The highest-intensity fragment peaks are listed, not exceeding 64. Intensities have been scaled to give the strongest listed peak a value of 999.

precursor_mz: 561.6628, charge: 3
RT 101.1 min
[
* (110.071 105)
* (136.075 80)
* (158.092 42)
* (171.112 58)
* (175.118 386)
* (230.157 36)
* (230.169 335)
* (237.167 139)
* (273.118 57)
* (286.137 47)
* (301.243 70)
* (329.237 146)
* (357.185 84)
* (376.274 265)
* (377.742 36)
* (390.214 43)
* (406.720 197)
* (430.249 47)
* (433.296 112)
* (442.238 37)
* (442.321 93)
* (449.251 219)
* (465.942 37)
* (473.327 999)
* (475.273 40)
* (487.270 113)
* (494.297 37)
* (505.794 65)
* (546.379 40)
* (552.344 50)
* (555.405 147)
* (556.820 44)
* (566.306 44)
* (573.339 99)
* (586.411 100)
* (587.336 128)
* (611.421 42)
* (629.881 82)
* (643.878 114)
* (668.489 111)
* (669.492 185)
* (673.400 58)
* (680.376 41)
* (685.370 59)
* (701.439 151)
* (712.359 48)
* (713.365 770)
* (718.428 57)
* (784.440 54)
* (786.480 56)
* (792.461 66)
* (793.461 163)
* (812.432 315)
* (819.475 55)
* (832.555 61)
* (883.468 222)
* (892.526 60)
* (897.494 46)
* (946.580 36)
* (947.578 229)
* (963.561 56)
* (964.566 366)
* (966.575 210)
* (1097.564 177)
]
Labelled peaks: y1 (376.274) | y2 (473.327) | y2²⁺ (237.167) | y3 (586.411) | y4 (701.439) | b2 (430.249) | b3 (487.270) | b5 (713.365) | b6 (812.432) | b7 (883.468) | b9 (1097.564) | b4-H2O (566.306) | a5 (685.370) | a6 (784.440) | int(AVD) (286.137) | whole tag (230.169)
Proposed peptide: (tmt)-AEGPEVAVDLPK(tmt) (confidence 0.99)
Theoretical neutral mass: 1681.9656 Da
Precursor mass error: +0.6 ppm
Share of listed intensity explained: 45%
Bond coverage: 9 of 11
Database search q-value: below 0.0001
Source protein: AHNAK nucleoprotein (AHNAK, A0ABI8ARF9)
Measured neutral mass: 1681.967 Da
Order taken from the database: A1-E2, P4-E5

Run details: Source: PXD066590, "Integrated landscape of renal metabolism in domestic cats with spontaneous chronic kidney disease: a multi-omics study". Material from Felis catus was analysed. The sample: material: kidney cortex. Digestion of the proteins employed trypsin. The instrument used was Orbitrap Fusion Lumos.